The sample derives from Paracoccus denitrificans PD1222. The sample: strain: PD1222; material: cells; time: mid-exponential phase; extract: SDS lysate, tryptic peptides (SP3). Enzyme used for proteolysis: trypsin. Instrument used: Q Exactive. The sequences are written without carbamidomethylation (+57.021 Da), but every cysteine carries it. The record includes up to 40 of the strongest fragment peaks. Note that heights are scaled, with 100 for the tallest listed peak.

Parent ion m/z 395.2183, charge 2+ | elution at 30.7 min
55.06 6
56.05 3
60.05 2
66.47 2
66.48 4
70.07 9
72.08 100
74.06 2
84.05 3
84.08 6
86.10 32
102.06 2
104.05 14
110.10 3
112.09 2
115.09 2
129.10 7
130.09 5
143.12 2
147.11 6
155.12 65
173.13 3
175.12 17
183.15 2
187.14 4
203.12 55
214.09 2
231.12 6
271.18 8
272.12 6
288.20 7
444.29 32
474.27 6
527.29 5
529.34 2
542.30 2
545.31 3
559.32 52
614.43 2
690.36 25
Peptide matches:
- VMDGVIR - very strong
Molecular formula: C33H60N10O10S; Precursor error: +0.7 ppm; Matched intensity: 70%; Bond coverage: 5 of 6
Fragment ions:
55.06 6 unknown
56.05 3 unknown
60.05 2 unknown
66.47 2 unknown
66.48 4 unknown
70.07 9 unknown
72.08 100 imm(V)
74.06 2 unknown
84.05 3 unknown
84.08 6 unknown
86.10 32 imm(L/I)
102.06 2 unknown
104.05 14 imm(M)
110.10 3 unknown
112.09 2 imm(R-NH3)
115.09 2 unknown
129.10 7 unknown
130.09 5 unknown
143.12 2 unknown
147.11 6 unknown
155.12 65 unknown
173.13 3 unknown
175.12 17 y1
183.15 2 unknown
187.14 4 unknown
203.12 55 a2
214.09 2 unknown
231.12 6 b2
271.18 8 y2-NH3
272.12 6 internal DGV
288.20 7 y2
444.29 32 y4
474.27 6 unknown
527.29 5 unknown
529.34 2 unknown
542.30 2 y5-NH3
545.31 3 unknown
559.32 52 y5
614.43 2 unknown
690.36 25 y6